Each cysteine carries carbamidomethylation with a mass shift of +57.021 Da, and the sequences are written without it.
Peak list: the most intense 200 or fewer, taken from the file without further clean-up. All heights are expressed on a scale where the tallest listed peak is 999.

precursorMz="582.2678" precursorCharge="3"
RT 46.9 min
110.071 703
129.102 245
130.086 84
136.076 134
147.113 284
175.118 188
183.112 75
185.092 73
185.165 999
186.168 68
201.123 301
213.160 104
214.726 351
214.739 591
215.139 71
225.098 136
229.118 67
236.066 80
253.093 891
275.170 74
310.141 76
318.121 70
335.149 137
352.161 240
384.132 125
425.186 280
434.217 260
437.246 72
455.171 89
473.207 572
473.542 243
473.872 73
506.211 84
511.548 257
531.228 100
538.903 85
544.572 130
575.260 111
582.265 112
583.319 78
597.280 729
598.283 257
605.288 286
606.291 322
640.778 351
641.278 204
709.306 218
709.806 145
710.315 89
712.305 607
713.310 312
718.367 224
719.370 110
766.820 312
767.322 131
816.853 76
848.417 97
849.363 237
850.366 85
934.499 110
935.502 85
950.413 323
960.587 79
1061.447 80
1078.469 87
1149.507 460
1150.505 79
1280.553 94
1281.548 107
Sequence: IVDHMAQTHDYVCR (confidence 0.99)
Formula: C73H113N23O23S2; Precursor mass error: -0.3 ppm; Matched intensity: 72%; Cleavages seen: 13 of 13; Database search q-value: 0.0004; Measured neutral mass: 1743.782 Da; Order not shown by the fragments: none
Labelled peaks: 175.118 y1 | 335.149 y2 | 434.217 y3 | 597.280 y4 | 712.305 y5 | 849.363 y6 | 425.186 y6 2+ | 950.413 y7 | 1078.469 y8 | 1149.507 y9 | 575.260 y9 2+ | 1280.553 y10 | 640.778 y10 2+ | 709.306 y11 2+ | 473.207 y11 3+ | 766.820 y12 2+ | 511.548 y12 3+ | 544.572 y13 3+ | 213.160 b2 | 318.121 y2-NH3 | 1061.447 y8-NH3 | 531.228 y8-NH3 2+ | 185.165 a2 | 582.265 precursor 3+ | 225.098 int DH-CO | 253.093 int DH | 352.161 int VDH | 384.132 int DHM | 455.171 int DHMA | 110.071 imm. H | 136.076 imm. Y | 186.168 a2 13C | 473.542 y11 3+ 13C | 473.872 y11 3+ 13C2 | 598.283 y4 13C | 641.278 y10 2+ 13C | 709.806 y11 2+ 13C | 713.310 y5 13C | 767.322 y12 2+ 13C | 850.366 y6 13C | 1150.505 y9 13C | 1281.548 y10 13C

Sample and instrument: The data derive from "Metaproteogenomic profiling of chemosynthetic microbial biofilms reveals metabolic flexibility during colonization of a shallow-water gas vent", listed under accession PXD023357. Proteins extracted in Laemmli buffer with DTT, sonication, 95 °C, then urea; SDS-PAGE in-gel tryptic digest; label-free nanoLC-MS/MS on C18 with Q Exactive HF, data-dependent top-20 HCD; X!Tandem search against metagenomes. The sample: organism: microbial mat metagenome (Epsilon- and Gammaproteobacteria); material: filamentous microbial biofilm; setting: shallow-water marine gas vent, about 3 m depth; extract: total protein, Laemmli buffer and urea, in-gel trypsin digest; method: label-free nanoLC-MS/MS, C18, Q Exactive HF, data-dependent acquisition. For digestion, trypsin was used.